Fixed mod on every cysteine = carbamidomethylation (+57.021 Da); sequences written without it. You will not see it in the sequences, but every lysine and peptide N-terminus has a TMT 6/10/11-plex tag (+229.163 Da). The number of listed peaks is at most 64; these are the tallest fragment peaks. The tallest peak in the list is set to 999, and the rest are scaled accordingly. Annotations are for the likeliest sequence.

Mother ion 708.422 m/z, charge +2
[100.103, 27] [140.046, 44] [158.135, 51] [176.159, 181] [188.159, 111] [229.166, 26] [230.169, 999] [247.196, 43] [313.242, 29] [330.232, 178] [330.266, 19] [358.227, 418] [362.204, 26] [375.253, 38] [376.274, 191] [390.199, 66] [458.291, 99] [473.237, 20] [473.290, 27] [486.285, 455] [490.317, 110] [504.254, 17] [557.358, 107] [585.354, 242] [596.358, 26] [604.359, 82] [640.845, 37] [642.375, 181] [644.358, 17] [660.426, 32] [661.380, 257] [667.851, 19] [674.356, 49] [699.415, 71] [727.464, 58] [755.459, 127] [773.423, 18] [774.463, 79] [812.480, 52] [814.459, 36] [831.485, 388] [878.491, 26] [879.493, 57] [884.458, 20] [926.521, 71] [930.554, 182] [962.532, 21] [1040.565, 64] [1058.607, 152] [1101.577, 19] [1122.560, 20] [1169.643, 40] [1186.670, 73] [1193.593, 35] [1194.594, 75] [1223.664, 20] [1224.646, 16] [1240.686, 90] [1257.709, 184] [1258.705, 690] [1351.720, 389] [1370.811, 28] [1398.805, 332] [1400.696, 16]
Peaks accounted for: 376.274 = y1, 490.317 = y2, 604.359 = y3, 661.380 = y4, 774.463 = y5, 831.485 = y6, 930.554 = y7, 1058.607 = y8, 358.227 = b1, 486.285 = b2, 585.354 = b3, 642.375 = b4, 755.459 = b5, 812.480 = b6, 926.521 = b7, 1040.565 = b8, 473.290 = y2-NH3, 644.358 = y4-NH3, 814.459 = y6-NH3, 330.232 = a1, 458.291 = a2, 557.358 = a3, 727.464 = a5, 699.415 = p-H2O 2+, 230.169 = whole tag
Peptide matches:
1. QQVGLGNNK - 0.99
Modified residues: only the fixed ones
Chemical formula: C55[13C]8H108N16[15N]2O18
Calculated mass: 1414.8298 Da
Matched intensity: 60%
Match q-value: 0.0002
Source protein: Metalloendopeptidase (NEMVEDRAFT_v1g1679, A7SYW4)
Taxon: Nematostella vectensis
Order taken from the database: none

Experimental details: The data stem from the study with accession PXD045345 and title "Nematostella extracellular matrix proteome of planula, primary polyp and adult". Sample from Nematostella vectensis. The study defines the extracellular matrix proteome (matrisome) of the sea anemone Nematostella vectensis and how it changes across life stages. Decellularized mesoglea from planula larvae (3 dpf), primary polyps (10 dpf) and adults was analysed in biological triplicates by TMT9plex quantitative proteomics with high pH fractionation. Sample details: material: decellularized mesoglea (extracellular matrix). enzyme=trypsin. For these measurements the instrument was Q Exactive.